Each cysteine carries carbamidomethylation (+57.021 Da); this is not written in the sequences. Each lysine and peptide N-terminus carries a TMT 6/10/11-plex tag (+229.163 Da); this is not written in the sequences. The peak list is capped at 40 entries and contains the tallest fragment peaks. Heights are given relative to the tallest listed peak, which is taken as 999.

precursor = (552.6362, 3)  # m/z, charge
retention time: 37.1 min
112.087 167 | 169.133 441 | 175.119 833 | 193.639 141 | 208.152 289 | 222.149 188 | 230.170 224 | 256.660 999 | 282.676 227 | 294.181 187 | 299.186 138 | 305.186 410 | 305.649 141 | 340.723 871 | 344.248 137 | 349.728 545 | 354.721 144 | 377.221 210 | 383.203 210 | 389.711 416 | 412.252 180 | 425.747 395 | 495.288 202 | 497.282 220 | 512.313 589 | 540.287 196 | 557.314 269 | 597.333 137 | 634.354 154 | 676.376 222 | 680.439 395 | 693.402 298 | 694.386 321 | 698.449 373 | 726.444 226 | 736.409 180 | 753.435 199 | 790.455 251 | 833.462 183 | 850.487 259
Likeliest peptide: RGS[Phospho]PVPPVPERR (confident)
Modifications: phosphorylation on S3
Formula: C66[13C]4H120N22[15N]O21P
Mass error: -0.2 ppm
Intensity explained: 52%
Bond coverage: 7 of 11
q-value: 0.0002
From protein: Protein FAM83H (FAM83H, Q6ZRV2)
Precursor neutral mass: 1654.887 Da
Assigned peaks: 112.09 immonium R-NH3, 175.12 y1, 193.64 b1++, 222.15 b2++, 230.17 tag ion, 256.66 b3-H3PO4++, 294.18 internal PVP, 305.19 b4-H3PO4++, 305.65 b3++, 354.72 b5-H3PO4++, 377.22 y6++, 383.20 internal PER, 425.75 y7++, 512.31 b3-H3PO4, 540.29 y4-NH3, 557.31 y4, 676.38 internal PPVPER, 736.41 y6-NH3, 753.44 y6, 833.46 y7-NH3, 850.49 y7

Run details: The analysed material came from Homo sapiens. Cells treated with JPH203 for 1 day; proteins digested, TMT-labelled, phosphopeptides enriched by immobilized metal affinity chromatography (IMAC) or whole proteome analysed; fractionated; LC-MS/MS on Q Exactive with MS2-based TMT quantitation. The sample: strain: KKU-213; material: biliary tract cancer cells; extract: IMAC phosphopeptide enrichment. Proteolysis was carried out with trypsin. The peptides were measured on Q Exactive.